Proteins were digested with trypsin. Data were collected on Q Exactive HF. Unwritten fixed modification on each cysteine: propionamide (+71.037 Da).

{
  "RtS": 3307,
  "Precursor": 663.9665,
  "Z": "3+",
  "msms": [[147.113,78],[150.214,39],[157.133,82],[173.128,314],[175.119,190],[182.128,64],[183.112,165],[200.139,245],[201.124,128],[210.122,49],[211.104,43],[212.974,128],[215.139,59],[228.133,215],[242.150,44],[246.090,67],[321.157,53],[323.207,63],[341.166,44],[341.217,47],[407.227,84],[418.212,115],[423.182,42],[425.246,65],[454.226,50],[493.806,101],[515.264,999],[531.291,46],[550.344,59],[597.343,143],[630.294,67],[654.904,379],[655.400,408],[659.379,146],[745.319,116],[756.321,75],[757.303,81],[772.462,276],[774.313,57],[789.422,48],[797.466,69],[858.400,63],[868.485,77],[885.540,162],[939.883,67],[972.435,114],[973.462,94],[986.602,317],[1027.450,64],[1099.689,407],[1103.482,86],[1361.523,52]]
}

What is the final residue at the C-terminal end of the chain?
K = lysine.

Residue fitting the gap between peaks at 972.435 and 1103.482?
gap=131.047; residue=methionine (M); residue mass=131.040

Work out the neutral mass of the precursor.
Result 1988.878 Da; calc: (m/z − 1.00728) × 3.

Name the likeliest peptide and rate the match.
TVENGSDALMNLDDPPCK - 0.99

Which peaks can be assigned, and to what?
147.11 (y1) | 173.13 (a2) | 183.11 (b2-18) | 201.12 (b2) | 321.16 (y2) | 418.21 (y3) | 515.26 (y4) | 630.29 (y5) | 745.32 (y6) | 756.32 (b8-18) | 757.30 (b8-17) | 858.40 (y7) | 972.44 (y8) | 1103.48 (y9)
Probably mixed in: QVITLLNELKR [z=2] - 175.12 (y1) | 228.13 (b2) | 341.22 (b3) | 659.38 (y5) | 772.46 (y6) | 986.60 (y8) | 1099.69 (y9)